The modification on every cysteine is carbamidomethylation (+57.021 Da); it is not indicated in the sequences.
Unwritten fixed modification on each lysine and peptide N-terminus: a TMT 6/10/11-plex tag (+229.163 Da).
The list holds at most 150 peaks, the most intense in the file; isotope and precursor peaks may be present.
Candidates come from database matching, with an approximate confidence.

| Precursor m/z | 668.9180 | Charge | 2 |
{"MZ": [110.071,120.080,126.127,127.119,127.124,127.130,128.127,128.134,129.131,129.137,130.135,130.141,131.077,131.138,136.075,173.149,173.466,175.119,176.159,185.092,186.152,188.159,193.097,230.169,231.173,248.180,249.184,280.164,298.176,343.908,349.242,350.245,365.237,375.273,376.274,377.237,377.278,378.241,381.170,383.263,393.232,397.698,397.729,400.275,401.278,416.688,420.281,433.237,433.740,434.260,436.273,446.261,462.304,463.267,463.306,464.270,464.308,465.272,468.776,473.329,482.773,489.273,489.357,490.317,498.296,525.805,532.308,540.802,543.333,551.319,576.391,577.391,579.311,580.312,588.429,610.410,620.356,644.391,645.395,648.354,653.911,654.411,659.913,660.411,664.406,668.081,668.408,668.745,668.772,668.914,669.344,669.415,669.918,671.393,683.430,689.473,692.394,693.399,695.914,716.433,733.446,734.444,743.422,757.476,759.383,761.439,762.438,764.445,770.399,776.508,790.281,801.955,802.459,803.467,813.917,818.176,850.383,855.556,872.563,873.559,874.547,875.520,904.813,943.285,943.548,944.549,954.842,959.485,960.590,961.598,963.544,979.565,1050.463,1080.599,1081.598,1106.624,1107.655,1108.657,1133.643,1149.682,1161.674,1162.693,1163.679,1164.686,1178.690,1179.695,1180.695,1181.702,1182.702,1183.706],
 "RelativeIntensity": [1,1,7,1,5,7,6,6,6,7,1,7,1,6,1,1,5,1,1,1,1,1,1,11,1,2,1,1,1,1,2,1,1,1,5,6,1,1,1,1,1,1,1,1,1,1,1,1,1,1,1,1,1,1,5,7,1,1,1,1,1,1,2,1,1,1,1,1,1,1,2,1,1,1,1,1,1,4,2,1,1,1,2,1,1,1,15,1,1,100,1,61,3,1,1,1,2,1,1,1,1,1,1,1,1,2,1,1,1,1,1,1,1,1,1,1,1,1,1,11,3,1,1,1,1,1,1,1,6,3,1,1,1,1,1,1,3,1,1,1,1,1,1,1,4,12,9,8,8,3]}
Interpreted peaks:
376.274,y1 +K
463.306,y2 +S
576.391,y3 +I
689.473,y4 +L
776.508,y5 +S
873.559,y6 +P
960.590,y7 +S
377.237,b1 +F
464.270,b2 +S
648.354,b4 +PS
761.439,b5 +L
855.556,y6-H2O
446.261,b2-H2O
743.422,b5-H2O
943.548,b7-H2O
349.242,a1
436.273,a2
620.356,a4
733.446,a5
659.913,prec-H2O^2
668.914,prec^2
280.164,int. PSL-H2O
298.176,int. PSL
120.080,F immonium
230.169,tag ion
126.127,reporter
127.119,reporter
127.124,reporter
127.130,reporter
128.127,reporter
128.134,reporter
129.131,reporter
129.137,reporter
130.135,reporter
130.141,reporter
131.138,reporter
231.173,tag ion 13C
350.245,a1 13C
377.278,y1 13C
378.241,b1 13C
464.308,y2 13C
465.272,b2 13C
577.391,y3 13C
660.411,prec-H2O^2 13C
669.415,prec^2 13C
669.918,prec^2 13C2
734.444,a5 13C
762.438,b5 13C
944.549,b7-H2O 13C
961.598,y7 13C
Matches:
  FSPSLISK (90%)
Chemical formula: C57[13C]8H107N11[15N]2O16 | Theoretical neutral mass: 1335.8168 Da | Precursor mass error: +3.5 ppm | Explained intensity: 70% | Cleavages seen: 7 of 7 | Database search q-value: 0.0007 | Protein match: Phosphomevalonate kinase (CTHT_0031080, G0S485) | Protein's organism: Chaetomium thermophilum | Observed mass: 1335.821 Da

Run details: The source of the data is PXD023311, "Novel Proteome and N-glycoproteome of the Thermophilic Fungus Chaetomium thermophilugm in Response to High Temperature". Material from Thermochaetoides thermophila was analysed. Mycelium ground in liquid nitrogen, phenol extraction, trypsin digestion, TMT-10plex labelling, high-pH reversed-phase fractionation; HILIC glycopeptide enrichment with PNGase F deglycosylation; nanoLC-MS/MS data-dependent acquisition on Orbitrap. Experimental condition: strain: CGMCC 3.17990; material: mycelium; medium: CCM medium; time: 3 days growth; temperature: 30, 50 and 55 °C mixed in one TMT set; fraction: 11. The peptides result from digestion with trypsin. The instrument was Q Exactive Plus, and the fragmentation method was HCD.